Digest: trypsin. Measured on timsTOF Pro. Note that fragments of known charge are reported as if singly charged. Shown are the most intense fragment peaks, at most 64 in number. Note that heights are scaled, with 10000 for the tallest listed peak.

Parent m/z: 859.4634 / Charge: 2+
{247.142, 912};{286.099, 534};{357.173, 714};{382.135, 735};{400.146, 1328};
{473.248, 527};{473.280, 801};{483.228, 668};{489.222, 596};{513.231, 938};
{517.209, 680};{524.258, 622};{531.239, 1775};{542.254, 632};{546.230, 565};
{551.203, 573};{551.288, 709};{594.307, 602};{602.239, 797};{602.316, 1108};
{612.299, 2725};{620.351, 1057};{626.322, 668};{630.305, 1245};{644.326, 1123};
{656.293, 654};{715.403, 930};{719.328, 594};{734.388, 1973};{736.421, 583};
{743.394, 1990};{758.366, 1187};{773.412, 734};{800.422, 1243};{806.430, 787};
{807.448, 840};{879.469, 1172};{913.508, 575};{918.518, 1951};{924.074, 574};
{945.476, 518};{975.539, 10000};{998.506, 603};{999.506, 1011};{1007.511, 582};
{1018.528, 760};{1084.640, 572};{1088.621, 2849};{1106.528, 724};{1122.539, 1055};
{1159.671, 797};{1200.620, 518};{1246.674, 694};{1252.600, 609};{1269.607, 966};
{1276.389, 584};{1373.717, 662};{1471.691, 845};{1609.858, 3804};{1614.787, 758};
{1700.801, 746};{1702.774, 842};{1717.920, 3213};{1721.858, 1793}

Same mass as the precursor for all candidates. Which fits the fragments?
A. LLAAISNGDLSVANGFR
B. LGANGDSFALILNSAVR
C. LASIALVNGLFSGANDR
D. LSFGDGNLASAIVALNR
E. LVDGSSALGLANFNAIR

The answer is E, LVDGSSALGLANFNAIR. A count of matched b and y ions gives 0 for A, 1 for B, 0 for C, 1 for D and 12 for E.

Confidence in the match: confident, 99%
Interpreted peaks:
y4	473.280
a7	602.316
b7-H2O	612.299
y5	620.351
b7	630.305
a8	715.403
y6	734.388
b8	743.394
b9	800.422
b10	913.508
y8	918.518
y9	975.539
y10	1088.621
y11	1159.671
y12	1246.674
y14-NH3	1373.717
precursor	1717.920